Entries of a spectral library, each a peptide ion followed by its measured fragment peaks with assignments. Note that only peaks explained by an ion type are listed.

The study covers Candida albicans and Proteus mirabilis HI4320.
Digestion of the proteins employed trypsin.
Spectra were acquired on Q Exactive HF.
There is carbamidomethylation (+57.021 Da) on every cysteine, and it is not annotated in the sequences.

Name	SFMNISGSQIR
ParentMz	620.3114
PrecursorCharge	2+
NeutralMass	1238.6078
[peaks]
120.081|43.0 [Imm-F] 158.093|9.7 [y1-NH3] 175.119|32.5 [y1] 200.140|9.7 [internal NI-CO] 201.123|9.1 [internal IS] 207.113|100.0 [a2] 228.132|5.5 [internal NI] 235.108|35.2 [b2]
246.091|18.3 [internal MN] 271.175|6.6 [y2-NH3] 348.141|6.4 [b3-H2O] 366.147|6.2 [b3] 560.318|30.2 [y5] 647.346|79.4 [y6] 760.432|21.5 [y7] 857.447|6.7 [y8-NH3]
874.478|33.4 [y8] 1005.506|11.2 [y9]
Reliability: 99%